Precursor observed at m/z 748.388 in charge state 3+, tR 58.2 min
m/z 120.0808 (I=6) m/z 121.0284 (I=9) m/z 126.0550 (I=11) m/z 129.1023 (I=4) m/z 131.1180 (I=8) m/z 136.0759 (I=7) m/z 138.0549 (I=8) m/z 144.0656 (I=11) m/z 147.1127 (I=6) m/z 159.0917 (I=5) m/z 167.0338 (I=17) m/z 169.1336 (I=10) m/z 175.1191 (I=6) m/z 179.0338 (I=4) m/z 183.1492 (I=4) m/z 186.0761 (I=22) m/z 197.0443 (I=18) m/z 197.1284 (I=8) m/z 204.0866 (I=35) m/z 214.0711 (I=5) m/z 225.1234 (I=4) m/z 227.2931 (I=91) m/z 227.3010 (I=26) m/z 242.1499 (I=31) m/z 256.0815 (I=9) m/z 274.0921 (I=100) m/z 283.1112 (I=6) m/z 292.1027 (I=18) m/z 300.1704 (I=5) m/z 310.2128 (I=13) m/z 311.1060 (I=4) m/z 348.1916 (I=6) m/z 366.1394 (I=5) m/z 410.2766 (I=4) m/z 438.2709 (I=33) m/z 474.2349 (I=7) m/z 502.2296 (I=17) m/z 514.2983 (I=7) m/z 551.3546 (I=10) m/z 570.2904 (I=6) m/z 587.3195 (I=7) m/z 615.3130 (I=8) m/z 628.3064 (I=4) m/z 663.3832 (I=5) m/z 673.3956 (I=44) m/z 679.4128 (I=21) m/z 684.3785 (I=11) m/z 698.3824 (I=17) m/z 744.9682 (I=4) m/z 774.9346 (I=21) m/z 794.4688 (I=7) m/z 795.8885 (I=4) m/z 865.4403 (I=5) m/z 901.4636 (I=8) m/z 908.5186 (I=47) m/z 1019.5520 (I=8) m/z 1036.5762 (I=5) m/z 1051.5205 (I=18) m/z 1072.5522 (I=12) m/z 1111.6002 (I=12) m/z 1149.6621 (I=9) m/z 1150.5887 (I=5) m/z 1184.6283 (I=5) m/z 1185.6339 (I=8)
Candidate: none found
Precursor neutral mass: 2242.142 Da

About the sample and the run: Species of origin: Homo sapiens. Digestion protease: trypsin. MS instrument: Orbitrap Exploris 480 | fragmentation: HCD.